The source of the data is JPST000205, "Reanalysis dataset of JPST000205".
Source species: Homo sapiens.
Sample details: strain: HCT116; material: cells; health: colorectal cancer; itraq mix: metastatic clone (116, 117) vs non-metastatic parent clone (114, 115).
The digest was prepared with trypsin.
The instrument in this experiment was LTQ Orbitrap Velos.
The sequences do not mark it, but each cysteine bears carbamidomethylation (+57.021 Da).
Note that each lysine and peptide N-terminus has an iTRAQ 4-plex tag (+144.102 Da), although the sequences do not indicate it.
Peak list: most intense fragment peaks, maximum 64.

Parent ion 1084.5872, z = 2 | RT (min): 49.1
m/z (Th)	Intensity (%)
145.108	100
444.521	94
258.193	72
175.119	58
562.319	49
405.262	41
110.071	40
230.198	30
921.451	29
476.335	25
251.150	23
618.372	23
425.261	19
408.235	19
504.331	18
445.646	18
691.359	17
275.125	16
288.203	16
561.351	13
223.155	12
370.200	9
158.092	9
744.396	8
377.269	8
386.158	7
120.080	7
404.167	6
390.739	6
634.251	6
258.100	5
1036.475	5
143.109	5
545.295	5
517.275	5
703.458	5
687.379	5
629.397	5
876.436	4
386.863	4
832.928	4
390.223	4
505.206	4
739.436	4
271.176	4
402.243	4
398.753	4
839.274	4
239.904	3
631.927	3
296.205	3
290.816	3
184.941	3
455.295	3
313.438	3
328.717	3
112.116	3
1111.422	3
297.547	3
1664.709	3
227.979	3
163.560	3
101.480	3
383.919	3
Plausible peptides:
1. IFVGGIKEDTEEHHLR (confidence 50%)
2. LFVGGIKEDTEEHHLR (confidence 50%)
What each peak is for the first candidate:
| m/z | ion |
|---|---|
| 110.071 | Imm-H |
| 120.080 | Imm-F |
| 145.108 | whole tag |
| 158.092 | y1-NH3 |
| 175.119 | y1 |
| 223.155 | int(HL-CO) |
| 230.198 | a1 |
| 251.150 | int(HL) |
| 258.193 | b1 |
| 271.176 | y2-NH3 |
| 275.125 | int(HH) |
| 288.203 | y2 |
| 377.269 | a2 |
| 386.158 | int(EHH-H2O) |
| 402.243 | int(KE) |
| 404.167 | int(EHH) |
| 405.262 | b2 |
| 408.235 | y3-NH3 |
| 425.261 | y3 |
| 476.335 | a3 |
| 504.331 | b3 |
| 517.275 | int(KED) |
| 545.295 | y4-NH3 |
| 561.351 | b4 |
| 562.319 | y4 |
| 618.372 | b5 |
| 691.359 | y5 |
| 832.928 | y13²⁺ |
| 921.451 | y7 |
| 1036.475 | y8 |